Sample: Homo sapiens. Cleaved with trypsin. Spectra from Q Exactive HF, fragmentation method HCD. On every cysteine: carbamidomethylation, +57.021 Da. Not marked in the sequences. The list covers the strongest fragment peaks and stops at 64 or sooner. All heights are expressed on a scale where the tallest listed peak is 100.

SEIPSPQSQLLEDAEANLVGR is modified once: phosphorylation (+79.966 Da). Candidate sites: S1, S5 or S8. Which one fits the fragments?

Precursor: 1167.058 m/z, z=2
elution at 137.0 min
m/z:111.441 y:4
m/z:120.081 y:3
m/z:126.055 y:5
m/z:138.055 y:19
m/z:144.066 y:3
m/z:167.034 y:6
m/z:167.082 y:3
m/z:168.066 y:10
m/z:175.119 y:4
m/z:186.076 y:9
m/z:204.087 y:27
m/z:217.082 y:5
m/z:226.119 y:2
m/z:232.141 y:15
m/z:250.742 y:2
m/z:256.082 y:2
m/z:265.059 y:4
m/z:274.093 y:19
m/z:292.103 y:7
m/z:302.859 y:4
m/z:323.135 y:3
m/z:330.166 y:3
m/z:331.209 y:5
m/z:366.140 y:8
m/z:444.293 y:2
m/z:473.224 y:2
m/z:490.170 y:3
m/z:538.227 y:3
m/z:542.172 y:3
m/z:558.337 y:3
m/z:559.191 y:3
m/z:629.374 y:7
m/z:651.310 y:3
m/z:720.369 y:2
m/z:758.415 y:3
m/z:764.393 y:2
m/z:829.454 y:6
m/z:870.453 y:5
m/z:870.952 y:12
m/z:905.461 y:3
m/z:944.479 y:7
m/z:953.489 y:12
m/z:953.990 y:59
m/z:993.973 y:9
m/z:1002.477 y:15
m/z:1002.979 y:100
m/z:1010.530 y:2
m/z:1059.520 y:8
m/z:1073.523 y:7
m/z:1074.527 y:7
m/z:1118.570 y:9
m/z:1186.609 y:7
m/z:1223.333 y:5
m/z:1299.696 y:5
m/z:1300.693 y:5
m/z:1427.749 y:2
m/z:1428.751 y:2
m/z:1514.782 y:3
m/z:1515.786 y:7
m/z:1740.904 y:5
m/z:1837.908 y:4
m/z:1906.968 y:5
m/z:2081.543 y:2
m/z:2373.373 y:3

The ion evidence from y16^2 at 870.453 and y14 at 1514.782 matches a modified S5 and not a modification on S8. For b2 at 217.082, b3 at 330.166 and y18^2 at 1002.477, S5 gives a match and placement on S1 gives none. The position is S5, as in SEIPS[Phospho]PQSQLLEDAEANLVGR.

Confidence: secure
Annotation:
ion	m/z
y18^2	1002.477
y2	232.141
y18-H3PO4^2	953.489
y18-NH3^2	993.973
y11	1186.609
y10 M+1	1074.527
y9	944.479
y10	1073.523
y6	629.374
y8	829.454
b2	217.082
y12 M+1	1300.693
y12	1299.696
y3	331.209
y16^2	870.453
y1	175.119
y5	558.337
internal PS[Phospho]PQ	490.170
y7	758.415
y14	1514.782
b3	330.166
y4	444.293
y13 M+1	1428.751
y13	1427.749